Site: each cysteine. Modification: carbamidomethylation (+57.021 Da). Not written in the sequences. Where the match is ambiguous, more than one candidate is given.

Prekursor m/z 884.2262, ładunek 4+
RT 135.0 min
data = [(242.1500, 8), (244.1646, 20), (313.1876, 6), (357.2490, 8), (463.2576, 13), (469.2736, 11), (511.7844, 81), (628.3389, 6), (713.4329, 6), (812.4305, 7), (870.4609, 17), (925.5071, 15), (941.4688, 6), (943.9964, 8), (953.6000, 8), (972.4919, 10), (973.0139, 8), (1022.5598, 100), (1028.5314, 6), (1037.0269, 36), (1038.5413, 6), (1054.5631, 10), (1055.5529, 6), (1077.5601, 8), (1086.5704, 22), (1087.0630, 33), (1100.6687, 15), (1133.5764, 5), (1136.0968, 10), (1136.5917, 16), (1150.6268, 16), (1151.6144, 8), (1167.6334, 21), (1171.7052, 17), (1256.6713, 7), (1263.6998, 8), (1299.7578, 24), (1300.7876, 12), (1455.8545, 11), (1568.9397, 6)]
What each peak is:
1022.5598 y(9)
511.7844 y(9) 2+
1037.0269 b(18) 2+
1087.0630 b(19) 2+ M+1
1086.5704 b(19) 2+
1167.6334 b(10)
870.4609 b(15) 2+
1150.6268 y(10)
1136.5917 b(20) 2+ M+1
925.5071 y(8)
463.2576 y(8) 2+
972.4919 b(17) 2+
1136.0968 b(20) 2+
1054.5631 b(9)
943.9964 b(16) 2+
242.1500 LQ internal
1077.5601 b(19)-H2O 2+
1263.6998 y(11)
1256.6713 b(22) 2+
812.4305 b(7)
713.4329 y(6)
941.4688 b(8)
1133.5764 y(10)-NH3
Ranked matches:
#1 AVDRLEQELLKDTVEFGEVVLQPPDLTVQPR	0.90
Chemical formula: C157H257N41O51
Theoretical neutral mass: 3532.8777 Da
Share of listed intensity explained: 72%
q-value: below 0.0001
Neutral mass: 3532.876 Da
Order not fixed by the main ion series: A1-Q7, K11-E15, P24-D25, L26-R31

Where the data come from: Sample from Cricetulus griseus. Conditions of this sample: strain: CHO-K1 (monoclonal antibody producing); material: cells; medium: SFM-II; treatment: 37 °C (no shift). The enzyme used for digestion was trypsin. Instrument: Orbitrap Eclipse, HCD.